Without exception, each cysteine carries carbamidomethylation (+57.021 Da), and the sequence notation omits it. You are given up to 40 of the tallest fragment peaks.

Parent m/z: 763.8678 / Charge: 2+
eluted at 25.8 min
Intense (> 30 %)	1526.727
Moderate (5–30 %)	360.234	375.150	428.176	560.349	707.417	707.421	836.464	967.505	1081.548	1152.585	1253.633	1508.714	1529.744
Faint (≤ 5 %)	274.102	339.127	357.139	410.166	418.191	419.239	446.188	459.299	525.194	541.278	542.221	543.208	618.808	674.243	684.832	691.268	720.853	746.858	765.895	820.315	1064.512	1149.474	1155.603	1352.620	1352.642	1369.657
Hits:
1. SADTANMEFTVGKR (prob. 0.99)
Chemical formula: C63H103N19O23S
Calculated monoisotopic mass: 1525.7195 Da
Mass error: +1.0 ppm
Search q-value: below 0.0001
Source protein: Aspartokinase (CCNA_00886, A0A0H3C6R1)
Residues: 309-322
Organism: Caulobacter vibrioides
Neutral mass: 1525.721 Da
Residues the ladder does not order: S1-A2, G12-K13
Annotated peaks: {"y3": 360.234, "y4": 459.299, "y5": 560.349, "y6": 707.421, "y7": 836.464, "y8": 967.505, "y9": 1081.548, "y9²⁺": 541.278, "y10": 1152.585, "y11": 1253.633, "y12²⁺": 684.832, "b3": 274.102, "b4": 375.150, "b5": 446.188, "b7": 691.268, "b8": 820.315, "b13": 1352.620, "y9-NH3": 1064.512, "y11-NH3²⁺": 618.808, "b4-H2O": 357.139, "b5-H2O": 428.176, "b6-H2O": 542.221, "b6-NH3": 543.208, "b7-NH3": 674.243, "a5": 418.191, "precursor": 1526.727}

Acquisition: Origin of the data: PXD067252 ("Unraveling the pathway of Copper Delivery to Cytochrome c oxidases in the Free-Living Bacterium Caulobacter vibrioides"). Organism(s): Caulobacter vibrioides NA1000. Sample conditions: strain: NA1000; material: whole cells. The proteins had been digested by trypsin. The instrument was timsTOF Pro.